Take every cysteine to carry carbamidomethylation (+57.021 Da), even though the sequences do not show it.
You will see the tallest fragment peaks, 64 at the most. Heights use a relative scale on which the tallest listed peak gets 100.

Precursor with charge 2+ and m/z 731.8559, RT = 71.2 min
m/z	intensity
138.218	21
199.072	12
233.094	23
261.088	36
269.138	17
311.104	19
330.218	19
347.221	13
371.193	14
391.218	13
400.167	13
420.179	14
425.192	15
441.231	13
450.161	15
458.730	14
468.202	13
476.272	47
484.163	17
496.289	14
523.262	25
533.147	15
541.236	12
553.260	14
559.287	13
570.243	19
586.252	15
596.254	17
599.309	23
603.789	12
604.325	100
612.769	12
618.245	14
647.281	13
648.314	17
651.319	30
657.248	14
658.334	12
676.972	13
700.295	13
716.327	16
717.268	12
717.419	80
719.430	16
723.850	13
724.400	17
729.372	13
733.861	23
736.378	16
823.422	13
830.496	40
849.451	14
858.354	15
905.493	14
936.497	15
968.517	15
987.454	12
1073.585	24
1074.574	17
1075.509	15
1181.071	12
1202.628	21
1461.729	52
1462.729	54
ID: MEEGGELLQEISK
How sure: very strong, 99%
PTMs: none | Chemical formula: C61H103N15O24S | Precursor error: -3.3 ppm | Explained intensity: 30% | Bonds covered: 6 of 12 | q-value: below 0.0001 | From protein: Stress response protein ish1 (ish1, Q9Y7X6)
Fragment annotation: 604.325 y5 | 717.419 y6 | 476.272 y4 | 830.496 y7 | 261.088 b2 | 1073.585 y10 | 233.094 a2 | 1202.628 y11 | 371.193 internal-LQE | 987.454 b9

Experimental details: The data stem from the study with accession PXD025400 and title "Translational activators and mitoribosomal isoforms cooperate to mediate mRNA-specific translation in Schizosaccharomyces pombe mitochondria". In terms of species, the sample is from Schizosaccharomyces pombe 927. The study identifies translational activators (Cbp7, Cbp8) and partners controlling Cytb and Cox1 synthesis in fission yeast mitochondria. cMyc-tagged Cbp7, Mrh5 and Ppr4 were immunoprecipitated from mitochondrial extracts, with an untagged wild type as control, and co-purifying proteins were identified by LC-MS/MS. Digestion protease: trypsin. Mass spectrometer used: timsTOF Pro.